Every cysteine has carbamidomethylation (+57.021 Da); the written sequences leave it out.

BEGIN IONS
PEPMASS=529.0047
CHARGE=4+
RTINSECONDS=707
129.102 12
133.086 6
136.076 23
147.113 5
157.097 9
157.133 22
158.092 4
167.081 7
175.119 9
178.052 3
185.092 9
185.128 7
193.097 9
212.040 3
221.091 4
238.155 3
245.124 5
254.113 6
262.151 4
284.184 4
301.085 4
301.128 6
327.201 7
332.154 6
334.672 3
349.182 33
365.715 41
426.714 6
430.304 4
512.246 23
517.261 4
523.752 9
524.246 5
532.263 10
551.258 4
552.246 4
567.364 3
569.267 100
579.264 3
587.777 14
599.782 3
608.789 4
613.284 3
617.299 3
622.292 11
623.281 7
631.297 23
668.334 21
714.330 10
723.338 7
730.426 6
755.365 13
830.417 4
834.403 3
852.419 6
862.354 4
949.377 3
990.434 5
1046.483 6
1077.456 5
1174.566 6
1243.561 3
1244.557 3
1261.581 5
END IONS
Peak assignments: 175.12 y1, 262.15 y2, 349.18 y3, 512.25 y4, 569.27 y5, 668.33 y6, 334.67 y6++, 755.37 y7, 852.42 y8, 426.71 y8++, 185.13 b2, 830.42 b7, 1046.48 b9, 523.75 b9++, 587.78 b10++, 1261.58 b11, 631.30 b11++, 723.34 b13++, 158.09 y1-NH3, 245.12 y2-NH3, 332.15 y3-NH3, 551.26 y5-H2O, 552.25 y5-NH3, 834.40 y8-H2O, 579.26 b10-NH3++, 1243.56 b11-H2O, 1244.56 b11-NH3, 622.29 b11-H2O++, 714.33 b13-H2O++, 157.13 a2, 129.10 internal VG-CO, 157.10 internal VG, 167.08 internal SP-H2O, 185.09 internal SP, 193.10 internal GY-CO, 221.09 internal GY, 136.08 immonium Y
ID: ALKDRMDSEQSPSVGYSSR - confident, 99%
Elemental formula: C86H141N27O33S
Mass error: -0.4 ppm
Explained intensity: 73%
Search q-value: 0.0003
Source protein: Endoribonuclease Dicer (Dicer1, Q8R418)
Protein's organism: Mus musculus
Precursor neutral mass: 2111.990 Da
Order not shown by the fragments: A1-L2, K3-D7, S8-E9

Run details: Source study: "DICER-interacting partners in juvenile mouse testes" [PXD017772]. Organism of origin: Mus musculus. Sample conditions: material: testis lysate; time: 17-18 days postpartum; treatment: anti-DICER immunoprecipitation; extract: immunoprecipitate, on-bead trypsin digest. Proteins were digested with trypsin. These are HCD spectra acquired on Q Exactive HF-X.